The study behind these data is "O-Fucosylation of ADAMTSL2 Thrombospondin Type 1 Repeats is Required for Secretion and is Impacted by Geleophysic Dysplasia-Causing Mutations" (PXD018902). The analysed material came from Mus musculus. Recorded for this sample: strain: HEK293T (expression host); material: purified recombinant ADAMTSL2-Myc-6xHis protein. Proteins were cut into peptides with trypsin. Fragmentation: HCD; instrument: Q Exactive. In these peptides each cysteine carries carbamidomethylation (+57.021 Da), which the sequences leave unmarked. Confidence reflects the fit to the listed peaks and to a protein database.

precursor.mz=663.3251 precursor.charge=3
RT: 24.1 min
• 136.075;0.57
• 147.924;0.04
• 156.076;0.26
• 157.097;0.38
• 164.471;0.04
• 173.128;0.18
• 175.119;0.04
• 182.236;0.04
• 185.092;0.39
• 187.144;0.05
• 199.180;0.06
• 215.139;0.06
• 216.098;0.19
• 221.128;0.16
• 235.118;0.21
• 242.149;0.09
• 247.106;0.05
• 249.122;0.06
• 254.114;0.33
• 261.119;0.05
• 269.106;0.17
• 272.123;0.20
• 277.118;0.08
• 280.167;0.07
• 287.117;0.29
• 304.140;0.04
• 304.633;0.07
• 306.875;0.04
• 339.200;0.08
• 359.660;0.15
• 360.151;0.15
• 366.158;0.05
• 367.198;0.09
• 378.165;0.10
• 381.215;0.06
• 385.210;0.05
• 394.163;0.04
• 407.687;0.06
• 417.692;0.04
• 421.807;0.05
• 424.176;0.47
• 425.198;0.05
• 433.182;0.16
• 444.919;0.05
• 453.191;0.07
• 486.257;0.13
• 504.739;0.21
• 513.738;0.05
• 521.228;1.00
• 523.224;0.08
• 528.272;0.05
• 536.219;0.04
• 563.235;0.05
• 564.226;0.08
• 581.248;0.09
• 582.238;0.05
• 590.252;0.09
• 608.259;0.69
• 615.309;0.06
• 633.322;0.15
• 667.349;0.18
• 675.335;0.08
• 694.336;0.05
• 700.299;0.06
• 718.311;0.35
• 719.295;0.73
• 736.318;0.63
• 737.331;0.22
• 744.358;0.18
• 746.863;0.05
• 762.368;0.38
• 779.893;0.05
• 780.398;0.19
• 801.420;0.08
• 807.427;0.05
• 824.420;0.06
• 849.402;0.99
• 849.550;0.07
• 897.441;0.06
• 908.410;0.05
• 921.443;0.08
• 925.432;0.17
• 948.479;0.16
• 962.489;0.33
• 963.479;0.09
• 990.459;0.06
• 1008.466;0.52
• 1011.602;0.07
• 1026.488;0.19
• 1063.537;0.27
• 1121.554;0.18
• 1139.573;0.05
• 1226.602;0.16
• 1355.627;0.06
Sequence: SPSITFEYTLLQSPHMH
Assignment confidence: 0.90
Could also be: PSSITFEYTLLQSPHMH (0.05)
Mods: none
Error: +1.3 ppm
Share of listed intensity explained: 78%
Bonds covered: 15 of 16
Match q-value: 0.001
Peak labels for the first candidate:
136.08,Y immonium
156.08,y1
157.10,a2
185.09,b2
187.14,IT-CO internal
215.14,IT internal
216.10,QS internal
221.13,TF-CO internal
235.12,PH internal
242.15,LQ internal
249.12,TF internal
254.11,b3-H2O
261.12,y4^2+
269.11,y2-H2O
272.12,b3
277.12,FE internal
287.12,y2
304.63,y5^2+
359.66,y6-H2O^2+
360.15,y6-NH3^2+
366.16,PHM internal
367.20,b4-H2O
378.17,TFE internal
385.21,b4
394.16,EYT internal
424.18,y3
425.20,y7^2+
453.19,SPHM internal
486.26,b5
521.23,y4
590.25,y5-H2O
608.26,y5
615.31,b6-H2O
633.32,b6
675.34,PSITFE internal
718.31,y6-H2O
719.30,y6-NH3
736.32,y6
744.36,b7-H2O
762.37,b7
849.40,y7
925.43,b8
962.49,y8
1008.47,b9-H2O
1026.49,b9
1063.54,y9
1121.55,b10-H2O
1139.57,b10
1226.60,y10
1355.63,y11